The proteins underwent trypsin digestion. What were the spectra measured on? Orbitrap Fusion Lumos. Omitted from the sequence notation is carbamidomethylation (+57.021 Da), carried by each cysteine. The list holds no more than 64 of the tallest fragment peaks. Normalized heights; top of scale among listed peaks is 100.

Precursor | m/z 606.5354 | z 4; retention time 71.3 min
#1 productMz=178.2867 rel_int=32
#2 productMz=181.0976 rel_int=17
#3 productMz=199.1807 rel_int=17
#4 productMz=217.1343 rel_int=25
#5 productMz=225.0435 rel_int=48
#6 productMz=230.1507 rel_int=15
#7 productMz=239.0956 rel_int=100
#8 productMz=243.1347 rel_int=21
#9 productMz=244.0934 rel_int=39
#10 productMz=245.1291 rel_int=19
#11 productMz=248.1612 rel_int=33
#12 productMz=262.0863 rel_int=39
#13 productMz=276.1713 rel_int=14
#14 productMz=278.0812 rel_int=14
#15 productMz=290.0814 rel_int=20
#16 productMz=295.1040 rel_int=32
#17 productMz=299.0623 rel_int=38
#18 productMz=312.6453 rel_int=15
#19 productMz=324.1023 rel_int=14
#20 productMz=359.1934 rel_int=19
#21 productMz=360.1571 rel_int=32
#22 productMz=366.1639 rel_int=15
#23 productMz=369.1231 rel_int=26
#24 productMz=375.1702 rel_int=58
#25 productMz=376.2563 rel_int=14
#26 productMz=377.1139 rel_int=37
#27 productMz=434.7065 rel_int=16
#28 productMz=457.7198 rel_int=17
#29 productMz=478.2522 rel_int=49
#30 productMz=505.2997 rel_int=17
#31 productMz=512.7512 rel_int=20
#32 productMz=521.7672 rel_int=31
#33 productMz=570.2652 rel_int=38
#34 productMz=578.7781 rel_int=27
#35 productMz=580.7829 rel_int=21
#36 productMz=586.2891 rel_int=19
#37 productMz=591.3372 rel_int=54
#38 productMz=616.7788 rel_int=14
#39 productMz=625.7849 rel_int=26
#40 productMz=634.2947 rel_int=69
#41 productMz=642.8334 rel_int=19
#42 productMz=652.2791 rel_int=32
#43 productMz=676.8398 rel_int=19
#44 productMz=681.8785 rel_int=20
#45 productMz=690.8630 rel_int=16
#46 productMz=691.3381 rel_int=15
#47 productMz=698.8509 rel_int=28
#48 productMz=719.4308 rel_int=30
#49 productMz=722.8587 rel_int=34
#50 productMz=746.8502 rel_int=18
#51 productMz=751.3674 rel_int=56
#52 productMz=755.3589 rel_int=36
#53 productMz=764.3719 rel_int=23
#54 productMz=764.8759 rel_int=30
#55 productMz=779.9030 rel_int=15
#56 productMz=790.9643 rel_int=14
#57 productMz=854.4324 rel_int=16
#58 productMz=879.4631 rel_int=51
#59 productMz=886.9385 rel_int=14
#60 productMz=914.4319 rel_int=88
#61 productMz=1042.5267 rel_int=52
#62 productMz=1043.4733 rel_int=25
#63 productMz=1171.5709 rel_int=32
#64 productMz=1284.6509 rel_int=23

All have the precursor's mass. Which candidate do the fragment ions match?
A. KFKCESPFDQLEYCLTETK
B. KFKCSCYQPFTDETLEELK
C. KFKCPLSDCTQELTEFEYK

Option A.

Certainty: very high
Peak identities: 230.1507 = y2-H2O, 248.1612 = y2, 276.1713 = b2, 359.1934 = y3-H2O, 360.1571 = internal-PFD, 375.1702 = internal-CLT, 377.1139 = internal-CES, 457.7198 = y7++, 478.2522 = y4, 512.7512 = b8++, 570.2652 = b9++, 578.7781 = y9++, 591.3372 = y5, 625.7849 = b10-NH3++, 634.2947 = b10++, 746.8502 = b12-NH3++, 751.3674 = y6, 755.3589 = b12++, 914.4319 = y7, 1043.4733 = y8